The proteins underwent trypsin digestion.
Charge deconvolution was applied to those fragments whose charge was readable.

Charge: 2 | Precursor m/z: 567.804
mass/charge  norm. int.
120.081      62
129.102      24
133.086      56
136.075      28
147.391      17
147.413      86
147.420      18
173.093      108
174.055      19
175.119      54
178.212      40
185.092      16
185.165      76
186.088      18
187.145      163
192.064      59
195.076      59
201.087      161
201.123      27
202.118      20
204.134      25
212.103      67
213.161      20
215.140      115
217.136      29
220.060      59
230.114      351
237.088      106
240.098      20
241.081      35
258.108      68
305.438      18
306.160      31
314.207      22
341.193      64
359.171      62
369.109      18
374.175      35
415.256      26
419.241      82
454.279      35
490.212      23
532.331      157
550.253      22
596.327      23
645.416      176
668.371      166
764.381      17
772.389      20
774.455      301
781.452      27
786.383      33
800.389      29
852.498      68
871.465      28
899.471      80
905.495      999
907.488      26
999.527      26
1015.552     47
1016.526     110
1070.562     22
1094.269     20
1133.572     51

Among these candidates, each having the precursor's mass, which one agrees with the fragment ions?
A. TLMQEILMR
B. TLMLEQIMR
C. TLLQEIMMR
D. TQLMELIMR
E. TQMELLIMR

Answer: E
How many b and y ions match? 5 for A, 4 for B, 3 for C, 6 for D and 8 for E.

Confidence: 0.99
Ions assigned: 175.119 y1 | 306.160 y2 | 419.241 y3 | 532.331 y4 | 645.416 y5 | 774.455 y6 | 905.495 y7 | 230.114 b2 | 1015.552 y8-H2O | 1016.526 y8-NH3 | 212.103 b2-H2O | 202.118 a2 | 374.175 int(MEL)